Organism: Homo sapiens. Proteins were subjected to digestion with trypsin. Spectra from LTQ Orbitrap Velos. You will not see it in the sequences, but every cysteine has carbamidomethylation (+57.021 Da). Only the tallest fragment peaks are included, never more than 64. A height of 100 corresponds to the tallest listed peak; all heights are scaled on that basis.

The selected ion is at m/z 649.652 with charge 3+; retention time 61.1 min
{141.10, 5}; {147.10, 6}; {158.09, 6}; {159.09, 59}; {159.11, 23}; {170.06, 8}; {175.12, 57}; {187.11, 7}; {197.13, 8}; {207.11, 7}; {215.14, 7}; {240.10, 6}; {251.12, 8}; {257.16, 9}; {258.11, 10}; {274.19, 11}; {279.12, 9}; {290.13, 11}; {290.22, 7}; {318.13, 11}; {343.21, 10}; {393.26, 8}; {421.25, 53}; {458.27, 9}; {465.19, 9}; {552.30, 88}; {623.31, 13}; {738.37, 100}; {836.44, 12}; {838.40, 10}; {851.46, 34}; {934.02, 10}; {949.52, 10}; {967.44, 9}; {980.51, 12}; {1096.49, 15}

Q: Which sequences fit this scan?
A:
  IGLHSDSQEELWMFVR, probability 99%

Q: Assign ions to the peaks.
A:
158.09 y1-NH3
159.09 W immonium
175.12 y1
240.10 int. QE-H2O
251.12 int. MF-CO
257.16 y2-NH3
258.11 int. QE
274.19 y2
279.12 int. MF
290.13 int. WM-CO
318.13 int. WM
393.26 a4
421.25 b4
465.19 int. WMF
552.30 y4
623.31 b6
738.37 y5
838.40 b8
851.46 y6
967.44 b9
980.51 y7
1096.49 b10

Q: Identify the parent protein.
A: Collagen alpha-1(XVII) chain (COL17A1, Q9UMD9), residues 538 to 553.

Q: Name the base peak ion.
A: mz=738.37; ion=y5; description=the last 5 residues (WMFVR), charge 1+

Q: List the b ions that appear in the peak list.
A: b4, b6, b8, b9 and b10.